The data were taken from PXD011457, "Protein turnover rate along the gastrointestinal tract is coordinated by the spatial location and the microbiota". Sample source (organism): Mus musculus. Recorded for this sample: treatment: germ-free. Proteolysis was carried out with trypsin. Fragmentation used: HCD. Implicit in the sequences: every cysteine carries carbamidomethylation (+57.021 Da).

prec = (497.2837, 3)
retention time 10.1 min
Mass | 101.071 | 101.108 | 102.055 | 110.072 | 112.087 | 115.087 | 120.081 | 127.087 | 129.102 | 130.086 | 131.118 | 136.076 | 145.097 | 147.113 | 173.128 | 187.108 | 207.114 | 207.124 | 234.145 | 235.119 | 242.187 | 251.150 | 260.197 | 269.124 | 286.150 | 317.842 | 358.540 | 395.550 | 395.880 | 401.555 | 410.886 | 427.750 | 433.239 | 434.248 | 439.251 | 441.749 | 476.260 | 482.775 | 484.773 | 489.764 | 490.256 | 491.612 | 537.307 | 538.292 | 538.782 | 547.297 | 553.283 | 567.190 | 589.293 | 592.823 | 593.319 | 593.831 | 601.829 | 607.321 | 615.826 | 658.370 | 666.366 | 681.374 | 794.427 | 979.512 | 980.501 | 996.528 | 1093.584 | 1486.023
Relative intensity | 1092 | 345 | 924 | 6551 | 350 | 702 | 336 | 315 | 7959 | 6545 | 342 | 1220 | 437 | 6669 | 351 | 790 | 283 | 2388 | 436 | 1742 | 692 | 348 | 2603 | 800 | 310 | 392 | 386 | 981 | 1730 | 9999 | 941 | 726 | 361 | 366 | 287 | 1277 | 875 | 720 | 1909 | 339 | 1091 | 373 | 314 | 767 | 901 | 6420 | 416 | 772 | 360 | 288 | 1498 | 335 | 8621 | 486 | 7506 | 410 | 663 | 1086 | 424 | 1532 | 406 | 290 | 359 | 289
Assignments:
129.102 y1-H2O
615.826 b10(2+)
147.113 y1
110.072 imm. H
130.086 y1-NH3
547.297 b9(2+)
260.197 y2
207.124 internal PH-CO
235.119 internal PH
979.512 b8-NH3
441.749 b7(2+)
101.071 imm. Q
490.256 b8-NH3(2+)
102.055 a1
538.782 b9-NH3(2+)
269.124 b2-NH3
538.292 b9-H2O(2+)
242.187 y2-H2O
666.366 b5-NH3
794.427 b6-NH3
553.283 b4-NH3
491.612 prec-NH3(3+)
433.239 b7-NH3(2+)
1093.584 b9
112.087 imm. R-NH3
251.150 internal HL
101.108 imm. K
489.764 b8-H2O(2+)
286.150 b2
996.528 b8
Peptide: ERQRLQANPHLK
Probability: 99%
Theoretical neutral mass: 1488.8273 Da
Precursor mass error: +1.3 ppm
Share of listed intensity explained: 61%
Bonds covered: 6 of 11
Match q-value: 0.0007
Source protein: Aminoacylase-1 (Acy1, Q99JW2)
Protein's organism: Mus musculus
Order not shown by the fragments: E1-R2, Q3-A7